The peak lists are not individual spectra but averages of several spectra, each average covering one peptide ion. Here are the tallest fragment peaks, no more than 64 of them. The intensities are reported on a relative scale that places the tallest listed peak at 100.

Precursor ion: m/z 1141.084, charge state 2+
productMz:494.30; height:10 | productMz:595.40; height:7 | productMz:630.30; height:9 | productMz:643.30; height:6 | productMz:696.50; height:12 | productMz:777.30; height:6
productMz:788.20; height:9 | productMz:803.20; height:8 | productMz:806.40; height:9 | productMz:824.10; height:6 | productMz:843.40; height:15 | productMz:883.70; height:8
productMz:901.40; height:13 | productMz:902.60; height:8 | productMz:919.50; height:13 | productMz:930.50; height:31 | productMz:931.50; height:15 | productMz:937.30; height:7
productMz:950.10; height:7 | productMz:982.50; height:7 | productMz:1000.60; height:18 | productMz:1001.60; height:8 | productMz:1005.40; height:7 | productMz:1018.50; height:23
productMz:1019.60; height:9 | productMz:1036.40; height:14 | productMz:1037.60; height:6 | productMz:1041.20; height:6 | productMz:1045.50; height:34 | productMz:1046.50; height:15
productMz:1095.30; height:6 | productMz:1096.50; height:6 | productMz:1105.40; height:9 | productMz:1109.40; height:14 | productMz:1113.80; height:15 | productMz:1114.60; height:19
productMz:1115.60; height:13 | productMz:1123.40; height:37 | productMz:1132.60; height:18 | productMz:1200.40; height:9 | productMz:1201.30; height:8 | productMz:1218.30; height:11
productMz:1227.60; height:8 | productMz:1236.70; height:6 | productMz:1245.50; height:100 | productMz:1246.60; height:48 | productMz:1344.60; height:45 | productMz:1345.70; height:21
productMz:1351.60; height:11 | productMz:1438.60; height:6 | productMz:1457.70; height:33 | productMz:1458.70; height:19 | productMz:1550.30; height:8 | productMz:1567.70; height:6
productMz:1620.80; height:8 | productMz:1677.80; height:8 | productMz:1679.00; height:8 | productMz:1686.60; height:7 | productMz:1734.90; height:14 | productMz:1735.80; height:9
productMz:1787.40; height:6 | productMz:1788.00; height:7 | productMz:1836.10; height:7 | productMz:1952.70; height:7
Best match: SLASSTGGYLVLSDSFTTSIFK (99%)
Modified residues: none | Monoisotopic mass: 2280.1525 Da | Share of listed intensity explained: 72% | Source protein: Protein transport protein sec23-1 (sec231, O74873) | Residues whose order the peaks leave open: S1-L2, L12-S13, S19-K22
Peaks accounted for: y4 at 494.30, y5 at 595.40, b8-H2O at 643.30, y6 at 696.50, b9-H2O at 806.40, b9 at 824.10, y7 at 843.40, b10-H2O at 919.50, y8 at 930.50, y8 M+1 at 931.50, b10 at 937.30, y19²⁺ at 1005.40, b11-H2O at 1018.50, b11-H2O M+1 at 1019.60, b11 at 1036.40, b11 M+1 at 1037.60, y20²⁺ at 1041.20, y9 at 1045.50, y9 M+1 at 1046.50, y10-H2O at 1114.60, y10-H2O M+1 at 1115.60, y11-H2O at 1227.60, b13 at 1236.70, y11 at 1245.50, y11 M+1 at 1246.60, y12 at 1344.60, y12 M+1 at 1345.70, b14 at 1351.60, b15 at 1438.60, y13 at 1457.70, y13 M+1 at 1458.70, b16-H2O at 1567.70, y14 at 1620.80, y15 at 1677.80, y15 M+1 at 1679.00, b17 at 1686.60, y16 at 1734.90, y16 M+1 at 1735.80, b18 at 1788.00, y17 at 1836.10

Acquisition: In terms of species, the sample is from Schizosaccharomyces pombe. Fragmentation = CID. Fragment masses are of low resolution, good to about 0.5 m/z.